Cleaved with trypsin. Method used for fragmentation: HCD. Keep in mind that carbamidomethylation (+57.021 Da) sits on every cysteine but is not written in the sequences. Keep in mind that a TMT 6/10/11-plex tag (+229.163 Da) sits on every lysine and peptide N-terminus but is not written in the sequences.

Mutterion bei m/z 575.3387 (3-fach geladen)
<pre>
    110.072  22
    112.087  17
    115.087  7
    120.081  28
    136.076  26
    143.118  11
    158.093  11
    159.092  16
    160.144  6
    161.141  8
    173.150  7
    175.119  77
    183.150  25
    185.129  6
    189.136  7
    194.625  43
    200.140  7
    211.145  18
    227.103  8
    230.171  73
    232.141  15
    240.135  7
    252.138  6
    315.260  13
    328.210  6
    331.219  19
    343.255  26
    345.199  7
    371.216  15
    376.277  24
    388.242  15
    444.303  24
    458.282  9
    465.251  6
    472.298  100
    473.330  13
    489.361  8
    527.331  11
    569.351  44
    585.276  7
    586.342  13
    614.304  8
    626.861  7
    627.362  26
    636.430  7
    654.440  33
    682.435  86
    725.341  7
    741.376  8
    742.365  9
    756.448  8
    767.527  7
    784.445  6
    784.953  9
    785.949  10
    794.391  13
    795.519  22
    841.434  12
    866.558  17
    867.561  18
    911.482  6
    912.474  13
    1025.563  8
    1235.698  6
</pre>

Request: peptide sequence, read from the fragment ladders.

A precursor at m/z 575.3387 with charge 3+ means a neutral mass of 1722.994 Da.

y ions in order from the C-terminus, measured from water plus a proton (19.018):
y1 175.119: +156.101 = R
y2 331.219: +156.100 = R
y3 388.242: +57.023 = G
End of the y ladder to MH+: 1335.76 = an open gap

b series, N-terminal residue first, counted from a proton (1.007):
b1 343.255: +342.248 = L/I with the terminal +229.16
b2 472.298: +129.043 = E
b3 569.351: +97.053 = P
b4 682.435: +113.084 = L/I
b5 795.519: +113.084 = L/I
b6 866.558: +71.039 = A

The complement of y 388.242 lies 470.21 from b 866.558: an open gap

Reading, N- to C-terminus: LEPLLA[gap 470.21]GRR (unresolved stretches are given as masses). L = Leu or Ile.

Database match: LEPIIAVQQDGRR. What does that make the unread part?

The gap of 470.21 is VQQD, calculated 470.213.
Its calculated mass is 1722.994 Da, and the precursor gives 1722.994.

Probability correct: 0.99
Interpreted peaks: 472.298 b2, 682.435 b4, 175.119 y1, 230.171 tag ion, 569.351 b3, 194.625 y3++, 654.440 a4, 343.255 b1, 183.150 int PI-CO, 444.303 a2, 795.519 b5, 331.219 y2, 211.145 int PI, 867.561 b6 iso1, 112.087 R-NH3 immonium, 866.558 b6, 371.216 y3-NH3, 388.242 y3, 912.474 y8-NH3, 315.260 a1, 841.434 y7-NH3, 158.093 y1-NH3, 742.365 y6-NH3, 227.103 int EP, 614.304 y5-NH3, 741.376 y6-H2O, 626.861 y11++, 767.527 a5, 1235.698 y11-NH3, 465.251 y8++, 911.482 y8-H2O, 252.138 y4++, 185.129 int IA